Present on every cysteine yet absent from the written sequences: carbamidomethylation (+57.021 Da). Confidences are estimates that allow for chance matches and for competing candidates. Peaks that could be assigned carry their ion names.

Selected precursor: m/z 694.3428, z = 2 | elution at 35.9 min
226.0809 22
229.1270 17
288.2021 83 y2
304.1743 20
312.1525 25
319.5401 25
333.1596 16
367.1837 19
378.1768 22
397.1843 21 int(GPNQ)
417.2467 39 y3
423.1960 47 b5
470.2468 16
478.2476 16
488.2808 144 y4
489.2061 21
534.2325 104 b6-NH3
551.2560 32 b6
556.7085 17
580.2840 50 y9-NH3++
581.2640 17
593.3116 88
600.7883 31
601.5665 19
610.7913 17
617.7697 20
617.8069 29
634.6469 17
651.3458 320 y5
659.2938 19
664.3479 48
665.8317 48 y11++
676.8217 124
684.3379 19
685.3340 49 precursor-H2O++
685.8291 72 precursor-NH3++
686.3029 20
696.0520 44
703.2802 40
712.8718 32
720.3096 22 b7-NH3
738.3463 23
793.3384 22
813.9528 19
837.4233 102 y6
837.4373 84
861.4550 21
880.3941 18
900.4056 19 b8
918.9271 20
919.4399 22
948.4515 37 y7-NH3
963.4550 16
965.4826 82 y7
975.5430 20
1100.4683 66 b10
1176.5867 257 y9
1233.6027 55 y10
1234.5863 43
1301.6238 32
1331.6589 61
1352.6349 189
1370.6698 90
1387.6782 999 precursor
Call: GPGPNQWYAELR
Reliability: very strong, 99%
Next best: none found
Formula: C63H90N18O18
Precursor mass error: +2.2 ppm
Share of listed intensity explained: 64%
Bonds covered: 9 of 11
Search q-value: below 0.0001
Measured neutral mass: 1386.671 Da
Stretches of unproven order: P4-N5, L11-R12

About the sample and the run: Source organism: Caulobacter vibrioides NA1000. Sample details: strain: NA1000; material: whole cells. Proteolysis was carried out with trypsin. The instrument was timsTOF Pro.